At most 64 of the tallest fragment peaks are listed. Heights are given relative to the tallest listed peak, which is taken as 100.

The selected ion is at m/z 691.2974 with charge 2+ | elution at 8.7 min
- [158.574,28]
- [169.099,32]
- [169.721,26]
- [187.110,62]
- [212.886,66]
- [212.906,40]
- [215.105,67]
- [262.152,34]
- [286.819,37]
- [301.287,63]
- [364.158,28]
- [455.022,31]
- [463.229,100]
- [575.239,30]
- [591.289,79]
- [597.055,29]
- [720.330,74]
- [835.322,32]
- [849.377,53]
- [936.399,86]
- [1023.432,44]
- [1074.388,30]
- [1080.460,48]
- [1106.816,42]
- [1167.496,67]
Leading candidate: VDSGSSEEQGGSSR, firm, 99%
Modifications: none
Elemental formula: C51H84N18O27
Theoretical neutral mass: 1380.5753 Da
Precursor mass error: +3.6 ppm
Bond coverage: 9 of 13
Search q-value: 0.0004
Protein match: Polymeric immunoglobulin receptor (PIGR, P01833)
Residues: 625-638
Protein's organism: Homo sapiens
Residues whose order the peaks leave open: V1-D2, G10-S12, S13-R14
Interpreted peaks:
- 187.110: a2
- 215.105: b2
- 262.152: y2
- 463.229: y5
- 575.239: y12-18^2
- 591.289: y6
- 720.330: y7
- 849.377: y8
- 936.399: y9
- 1023.432: y10
- 1080.460: y11
- 1167.496: y12

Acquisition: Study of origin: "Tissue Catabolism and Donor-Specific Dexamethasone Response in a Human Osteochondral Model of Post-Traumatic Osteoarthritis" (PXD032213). Derived from Homo sapiens. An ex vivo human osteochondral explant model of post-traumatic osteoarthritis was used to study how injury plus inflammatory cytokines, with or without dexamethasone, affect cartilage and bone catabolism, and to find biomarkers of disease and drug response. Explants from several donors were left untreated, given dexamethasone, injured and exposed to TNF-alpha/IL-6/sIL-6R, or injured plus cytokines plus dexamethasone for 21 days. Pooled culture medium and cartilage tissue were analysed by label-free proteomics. The sample: material: explant culture medium; clinical group: normal (Collins grade 0-1); treatment: mechanical injury + TNF-alpha/IL-6/sIL-6R; dose: 60% strain impact; 25 ng/mL TNF-alpha + 50 ng/mL IL-6 + 250 ng/mL sIL-6R; time: pooled medium days 3-21; medium: low-glucose phenol red-free DMEM. Digested with trypsin. The measurements used Q Exactive HF-X as the mass spectrometer and HCD for fragmentation.